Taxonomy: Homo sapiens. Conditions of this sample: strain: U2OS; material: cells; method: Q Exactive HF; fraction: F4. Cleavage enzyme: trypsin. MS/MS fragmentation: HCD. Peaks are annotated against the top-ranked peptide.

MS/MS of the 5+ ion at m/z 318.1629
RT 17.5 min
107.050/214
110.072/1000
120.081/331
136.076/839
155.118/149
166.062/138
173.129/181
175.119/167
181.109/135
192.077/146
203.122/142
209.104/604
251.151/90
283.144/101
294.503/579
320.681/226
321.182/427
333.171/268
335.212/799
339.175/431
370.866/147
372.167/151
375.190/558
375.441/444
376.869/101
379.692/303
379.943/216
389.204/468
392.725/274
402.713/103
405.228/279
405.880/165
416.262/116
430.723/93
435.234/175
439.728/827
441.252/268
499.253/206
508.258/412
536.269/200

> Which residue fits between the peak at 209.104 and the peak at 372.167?
The separation is 163.063, consistent with tyrosine (Y) at residue mass 163.063.

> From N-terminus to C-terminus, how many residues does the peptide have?
Length: 13 residues.

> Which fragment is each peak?
y1 (175.119), y3 (435.234), y6(2+) (389.204), y7(2+) (439.728), y8(2+) (508.258), y8(3+) (339.175), y9(3+) (376.869), y10(3+) (405.880), b2 (209.104), b3 (372.167), y7-H2O(2+) (430.723), y8-H2O(2+) (499.253), a2 (181.109), internal LH (251.151), H immonium (110.072), Y immonium (136.076)

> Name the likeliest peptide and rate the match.
AHYSLHTGERPYR
Probability correct: 0.99
Could also be: n/a